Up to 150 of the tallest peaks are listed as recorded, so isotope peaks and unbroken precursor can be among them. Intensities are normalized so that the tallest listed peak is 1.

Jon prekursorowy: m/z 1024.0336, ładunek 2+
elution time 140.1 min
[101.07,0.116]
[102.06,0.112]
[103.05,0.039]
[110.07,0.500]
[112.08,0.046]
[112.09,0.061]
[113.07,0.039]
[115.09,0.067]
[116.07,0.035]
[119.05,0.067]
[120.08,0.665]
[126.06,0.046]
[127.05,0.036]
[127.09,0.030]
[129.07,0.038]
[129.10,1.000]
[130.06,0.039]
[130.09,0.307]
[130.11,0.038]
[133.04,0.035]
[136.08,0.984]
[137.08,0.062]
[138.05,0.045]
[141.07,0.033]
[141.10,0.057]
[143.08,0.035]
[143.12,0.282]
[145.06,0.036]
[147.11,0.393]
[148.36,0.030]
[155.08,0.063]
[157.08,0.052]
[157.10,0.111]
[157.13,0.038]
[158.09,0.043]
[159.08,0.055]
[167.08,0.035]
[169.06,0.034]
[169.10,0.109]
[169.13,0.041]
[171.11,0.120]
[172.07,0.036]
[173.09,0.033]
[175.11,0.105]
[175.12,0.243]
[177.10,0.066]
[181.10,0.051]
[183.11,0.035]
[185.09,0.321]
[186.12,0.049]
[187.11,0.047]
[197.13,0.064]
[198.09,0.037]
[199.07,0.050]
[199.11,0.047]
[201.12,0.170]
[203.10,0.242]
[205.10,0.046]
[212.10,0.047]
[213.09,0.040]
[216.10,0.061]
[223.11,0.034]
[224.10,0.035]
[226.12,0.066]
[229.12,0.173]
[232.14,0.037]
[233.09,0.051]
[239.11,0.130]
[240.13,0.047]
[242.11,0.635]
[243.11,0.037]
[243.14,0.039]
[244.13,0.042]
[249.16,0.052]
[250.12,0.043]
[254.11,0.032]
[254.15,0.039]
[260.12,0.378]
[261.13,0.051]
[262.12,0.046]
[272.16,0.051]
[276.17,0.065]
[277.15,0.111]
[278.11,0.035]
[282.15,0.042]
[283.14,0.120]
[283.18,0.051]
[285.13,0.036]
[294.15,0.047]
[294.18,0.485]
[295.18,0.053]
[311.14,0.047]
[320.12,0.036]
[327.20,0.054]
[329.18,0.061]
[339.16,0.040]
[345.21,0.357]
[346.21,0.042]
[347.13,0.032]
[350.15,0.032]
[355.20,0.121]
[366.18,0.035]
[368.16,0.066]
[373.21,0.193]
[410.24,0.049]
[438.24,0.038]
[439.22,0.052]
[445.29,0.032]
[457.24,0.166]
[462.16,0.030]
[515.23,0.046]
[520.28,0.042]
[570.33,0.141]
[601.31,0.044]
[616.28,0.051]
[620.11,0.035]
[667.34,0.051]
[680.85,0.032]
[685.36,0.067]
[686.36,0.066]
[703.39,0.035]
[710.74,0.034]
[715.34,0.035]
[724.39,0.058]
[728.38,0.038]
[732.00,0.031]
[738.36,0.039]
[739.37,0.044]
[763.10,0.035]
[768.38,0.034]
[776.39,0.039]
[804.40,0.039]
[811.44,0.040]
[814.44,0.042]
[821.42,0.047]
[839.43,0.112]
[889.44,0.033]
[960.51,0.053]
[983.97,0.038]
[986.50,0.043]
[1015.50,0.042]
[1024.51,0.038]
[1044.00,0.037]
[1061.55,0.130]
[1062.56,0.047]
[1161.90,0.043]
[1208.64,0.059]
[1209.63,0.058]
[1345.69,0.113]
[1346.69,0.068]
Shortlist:
1. TTGIVETHFTFKDLYFK (confidence 0.99)
Modifications: none | Calculated monoisotopic mass: 2046.0462 Da | Measured neutral mass: 2046.053 Da
What each peak is:
ion	m/z
imm E	102.06
imm H	110.07
imm F	120.08
y(1)-H2O	129.10
y(1)-NH3	130.09
y(1)-H2O 13C	130.11
imm Y	136.08
imm Y 13C	137.08
int. TG-H2O	141.07
int. GI-CO	143.12
y(1)	147.11
int. TG	159.08
int. GI	171.11
a(2)	175.11
b(2)-H2O	185.09
int. VE-CO	201.12
b(2)	203.10
int. VE	229.12
int. TH	239.11
b(3)-H2O	242.11
int. KD	244.13
int. TGI-H2O	254.15
b(3)	260.12
b(3) 13C	261.13
int. TGI	272.16
y(2)-H2O	276.17
y(2)-NH3	277.15
int. YF-CO	283.14
y(2)	294.18
y(2) 13C	295.18
int. YF	311.14
a(4)	345.21
a(4) 13C	346.21
int. ETH-H2O	350.15
b(4)-H2O	355.20
int. ETH	368.16
b(4)	373.21
y(3)	457.24
int. KDLY	520.28
y(4)	570.33
b(6)	601.31
y(5)-H2O	667.34
y(5)	685.36
b(13)++	739.37
a(8)	811.44
b(8)-H2O	821.42
b(8)	839.43
y(7)	960.51
b(9)	986.50
y(8)	1061.55
y(8) 13C	1062.56
y(9)	1208.64
y(10)	1345.69
y(10) 13C	1346.69

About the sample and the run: The sample under study is from Homo sapiens. Nuclear protein extraction from stimulated PBMCs, tryptic digestion, LC-MS/MS on a Q Exactive high-resolution mass spectrometer. Conditions of this sample: material: peripheral blood mononuclear cells; treatment: inflammatory stimulation; extract: nuclear proteins; method: Q Exactive LC-MS/MS. Digestion: trypsin. MS2 fragmentation method: HCD.